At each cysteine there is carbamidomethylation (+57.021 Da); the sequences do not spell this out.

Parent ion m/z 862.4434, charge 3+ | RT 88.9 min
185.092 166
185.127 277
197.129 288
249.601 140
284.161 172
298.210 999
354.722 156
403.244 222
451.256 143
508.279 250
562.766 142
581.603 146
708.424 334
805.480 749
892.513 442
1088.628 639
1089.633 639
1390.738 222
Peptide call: IDTTSSASWVAGSFSPVSPPVVDLR[Label:13C(6)15N(4)]
Match confidence: highly likely, 90%
Mods: a heavy SILAC label on R25; Formula: C109[13C]6H179N25[15N]4O38; Monoisotopic mass: 2584.3049 Da; Error: +1.4 ppm; Bond coverage: 6 of 24; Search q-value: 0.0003; From protein: Inhibitor of Bruton tyrosine kinase (IBTK, Q9P2D0); Residues: 1099-1123; Observed mass: 2584.308 Da; Order taken from the database: I1-S15, P16-V17, P20-D23
Fragment annotation: [(298.210, "y(2)"), (805.480, "y(7)"), (1088.628, "y(10)"), (1089.633, "y(10) iso1"), (892.513, "y(8)"), (708.424, "y(6)"), (197.129, "int. PV"), (185.127, "y(1)"), (508.279, "int. PPVVD"), (403.244, "y(7)^2"), (284.161, "int. SPV"), (185.092, "int. SP"), (354.722, "y(6)^2")]

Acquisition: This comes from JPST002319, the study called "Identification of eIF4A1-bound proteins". Origin (species): Homo sapiens. The study identifies proteins bound to the translation initiation factor eIF4A1 in HEK293 cells. Lysates from unlabelled naive cells and heavy-labelled cells expressing SBP-tagged eIF4A1 were subjected to streptavidin pulldown and pooled for a single SILAC LC-MS/MS analysis. Conditions of this sample: strain: HEK293; material: cells; extract: streptavidin pulldown; silac mix: light naive cells vs heavy SBP-tagged eIF4A1-expressing cells. The enzyme used for digestion was trypsin. The instrument used was Q Exactive.